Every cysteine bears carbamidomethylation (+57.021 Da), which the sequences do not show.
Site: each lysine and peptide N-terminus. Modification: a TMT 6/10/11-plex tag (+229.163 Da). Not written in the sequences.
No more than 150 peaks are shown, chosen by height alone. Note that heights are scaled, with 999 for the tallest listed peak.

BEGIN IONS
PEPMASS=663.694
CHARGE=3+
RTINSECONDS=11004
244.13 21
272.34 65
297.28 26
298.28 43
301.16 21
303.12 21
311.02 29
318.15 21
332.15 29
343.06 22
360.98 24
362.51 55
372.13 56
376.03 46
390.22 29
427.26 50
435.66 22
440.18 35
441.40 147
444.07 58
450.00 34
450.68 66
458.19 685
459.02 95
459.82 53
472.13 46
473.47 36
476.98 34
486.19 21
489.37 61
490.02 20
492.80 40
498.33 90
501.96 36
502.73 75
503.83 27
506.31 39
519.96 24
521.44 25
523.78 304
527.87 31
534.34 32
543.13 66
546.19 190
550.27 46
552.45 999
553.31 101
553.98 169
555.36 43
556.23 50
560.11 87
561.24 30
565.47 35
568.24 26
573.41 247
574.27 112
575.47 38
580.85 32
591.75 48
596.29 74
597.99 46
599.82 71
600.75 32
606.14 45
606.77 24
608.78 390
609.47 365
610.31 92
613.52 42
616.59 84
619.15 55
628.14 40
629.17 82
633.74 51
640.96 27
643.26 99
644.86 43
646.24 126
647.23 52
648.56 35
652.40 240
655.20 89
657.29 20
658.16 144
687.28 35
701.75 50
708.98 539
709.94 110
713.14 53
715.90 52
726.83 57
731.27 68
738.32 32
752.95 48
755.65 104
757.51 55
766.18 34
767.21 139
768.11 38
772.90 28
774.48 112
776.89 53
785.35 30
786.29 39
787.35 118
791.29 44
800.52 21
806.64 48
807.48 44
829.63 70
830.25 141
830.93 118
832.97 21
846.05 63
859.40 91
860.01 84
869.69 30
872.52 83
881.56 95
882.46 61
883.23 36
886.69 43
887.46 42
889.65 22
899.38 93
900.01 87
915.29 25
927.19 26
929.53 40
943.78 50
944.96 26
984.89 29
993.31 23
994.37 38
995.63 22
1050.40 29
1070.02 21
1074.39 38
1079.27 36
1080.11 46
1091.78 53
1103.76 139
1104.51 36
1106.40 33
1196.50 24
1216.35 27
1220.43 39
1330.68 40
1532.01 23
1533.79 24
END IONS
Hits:
1) ELADQIFGLLSDWPR (99%)
Mods: only the fixed ones
Molecular formula: C89[13C]4H142N21[15N]O26
Intensity explained: 37%
Cleavages seen: 7 of 14
Taxon: Paratrimastix pyriformis
Neutral mass: 1988.060 Da
Residues whose order the peaks leave open: E1-I6, L10-S11, P14-R15
Ions assigned:
mz,ion
552.45,b8++
458.19,y3
708.98,b11++
608.78,b9++
523.78,b7++
573.41,y4
546.19,y9++
441.40,y3-NH3 or b6-H2O++
1103.76,b8
574.27,y4 isotope
643.26,y5-NH3
459.02,y3 isotope
881.56,b6-H2O
899.38,b6 or b14-H2O++
859.40,b13++

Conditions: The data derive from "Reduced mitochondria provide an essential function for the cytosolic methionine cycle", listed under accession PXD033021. Sample organism: Paratrimastix pyriformis. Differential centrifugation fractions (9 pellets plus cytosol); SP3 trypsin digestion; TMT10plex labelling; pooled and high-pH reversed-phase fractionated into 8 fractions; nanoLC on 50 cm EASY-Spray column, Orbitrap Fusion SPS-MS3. Cleaved with trypsin. Peptides were fragmented with CID and the spectra were recorded on Orbitrap Fusion. Fragment masses are of low resolution, good to about 0.5 m/z.